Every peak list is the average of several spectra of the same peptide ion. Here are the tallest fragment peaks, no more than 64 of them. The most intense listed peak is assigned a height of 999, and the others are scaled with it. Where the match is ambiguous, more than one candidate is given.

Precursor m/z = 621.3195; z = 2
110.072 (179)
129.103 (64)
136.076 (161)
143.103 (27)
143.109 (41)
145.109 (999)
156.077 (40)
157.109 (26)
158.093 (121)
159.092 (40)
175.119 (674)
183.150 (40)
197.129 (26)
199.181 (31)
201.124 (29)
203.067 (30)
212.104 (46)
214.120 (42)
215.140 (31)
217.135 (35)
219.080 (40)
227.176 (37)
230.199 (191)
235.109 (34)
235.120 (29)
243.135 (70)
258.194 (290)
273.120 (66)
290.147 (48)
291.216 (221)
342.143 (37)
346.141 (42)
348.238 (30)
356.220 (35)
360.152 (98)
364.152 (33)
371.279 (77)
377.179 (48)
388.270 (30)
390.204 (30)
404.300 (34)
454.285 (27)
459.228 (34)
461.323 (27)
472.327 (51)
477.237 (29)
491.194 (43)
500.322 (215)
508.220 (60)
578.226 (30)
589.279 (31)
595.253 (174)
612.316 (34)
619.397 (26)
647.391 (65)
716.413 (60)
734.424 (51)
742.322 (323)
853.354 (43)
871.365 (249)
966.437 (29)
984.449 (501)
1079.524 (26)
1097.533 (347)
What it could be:
* (itraq4)-ILEFSMSDR 99%
Mods: an iTRAQ 4-plex tag on the N-terminus | Elemental formula: C51[13C]3H88N13[15N]O17S | Explained intensity: 74% | Backbone bonds with an ion: 8 of 8 | Protein match: Cytoadherence-linked asexual protein 3.1 (CLAG3.1, O77310) | Location: 317-325 | Protein's organism: Plasmodium falciparum | Order not fixed by the main ion series: none
Annotated peaks:
175.119 → y1
290.147 → y2
377.179 → y3
508.220 → y4
595.253 → y5
742.322 → y6
871.365 → y7
984.449 → y8
258.194 → b1
371.279 → b2
500.322 → b3
647.391 → b4
734.424 → b5
157.109 → y1-H2O
158.093 → y1-NH3
273.120 → y2-NH3
360.152 → y3-NH3
491.194 → y4-NH3
578.226 → y5-NH3
853.354 → y7-H2O
966.437 → y8-H2O
716.413 → b5-H2O
230.199 → a1
472.327 → a3
619.397 → a4
612.316 → p-H2O^2
203.067 → internal SD
215.140 → internal LE-CO
219.080 → internal SM
235.109 → internal FS
243.135 → internal LE
346.141 → internal EFS-H2O
364.152 → internal EFS
390.204 → internal LEF
477.237 → internal LEFS
145.109 → tag ion

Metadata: The analysed material came from Plasmodium falciparum. Fragmentation mode: HCD.